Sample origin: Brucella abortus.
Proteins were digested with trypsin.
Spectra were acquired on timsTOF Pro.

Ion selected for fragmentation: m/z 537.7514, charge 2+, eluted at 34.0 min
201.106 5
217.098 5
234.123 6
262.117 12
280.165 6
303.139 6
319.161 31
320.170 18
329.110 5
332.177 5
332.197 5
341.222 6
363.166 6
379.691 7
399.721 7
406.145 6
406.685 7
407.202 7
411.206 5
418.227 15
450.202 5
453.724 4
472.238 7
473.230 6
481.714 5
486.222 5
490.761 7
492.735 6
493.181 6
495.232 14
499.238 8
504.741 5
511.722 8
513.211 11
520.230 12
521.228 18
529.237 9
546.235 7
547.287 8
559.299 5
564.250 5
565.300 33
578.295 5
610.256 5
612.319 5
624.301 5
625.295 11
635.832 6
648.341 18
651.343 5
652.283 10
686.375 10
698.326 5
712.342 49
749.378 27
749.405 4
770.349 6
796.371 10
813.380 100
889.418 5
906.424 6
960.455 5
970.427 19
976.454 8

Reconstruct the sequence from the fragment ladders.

The precursor at m/z 537.7514, charge 2+, has a neutral mass of 1073.488 Da.

y ladder from the C-terminus, baseline water + proton = 19.018:
y 319.161: +300.143 = a gap (residues unknown)
y 418.227: +99.066 = V
y 565.300: +147.073 = F
y 712.342: +147.042 = M(+15.99)
y 813.380: +101.038 = T
y 960.455: +147.075 = F
Last y ion to MH+: 114.04 = N

Here is the b series, read from the N-terminus and starting from a proton (1.007):
b2 262.117: +261.110 = a gap (could be F + N, in either order)
b3 363.166: +101.049 = T

These singly charged ions give only part of the sequence: NFTM[Oxidation]FV[300.143].

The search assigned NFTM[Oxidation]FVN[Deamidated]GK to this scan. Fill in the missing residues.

N[Deamidated]GK accounts for the 300.143 gap (calc. 300.143).
The peptide's calculated mass is 1073.485 Da.

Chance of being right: 95%
Labelled peaks: 319.16: y3, 418.23: y4, 565.30: y5, 712.34: y6, 813.38: y7, 407.20: y7++, 960.46: y8, 262.12: b2, 363.17: b3, 201.11: y4-NH3++, 749.38: y7-CH4SO, 493.18: b4-NH3, 234.12: a2, 529.24: p-NH3++